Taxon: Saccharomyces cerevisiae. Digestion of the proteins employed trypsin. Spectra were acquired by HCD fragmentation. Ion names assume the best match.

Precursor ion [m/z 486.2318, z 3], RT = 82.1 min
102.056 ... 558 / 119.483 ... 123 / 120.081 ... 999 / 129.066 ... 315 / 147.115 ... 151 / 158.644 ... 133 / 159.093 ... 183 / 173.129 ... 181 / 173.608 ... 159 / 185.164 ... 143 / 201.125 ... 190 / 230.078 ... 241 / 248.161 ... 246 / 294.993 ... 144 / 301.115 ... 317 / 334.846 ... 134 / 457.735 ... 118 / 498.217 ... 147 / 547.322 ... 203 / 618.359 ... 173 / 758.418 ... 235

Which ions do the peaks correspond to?
147.115 (y1 +K), 248.161 (y2 +T), 547.322 (y4 +WL), 618.359 (y5 +A), 230.078 (b2 +ND), 301.115 (b3 +A), 102.056 (imm. E), 120.081 (imm. F), 159.093 (imm. W)

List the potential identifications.
NDAFEDFAWLTK
Assignment confidence: 0.99

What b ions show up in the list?
b2 and b3.

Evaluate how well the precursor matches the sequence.
Since the calculated m/z is 486.2296, the error works out to +4.5 ppm.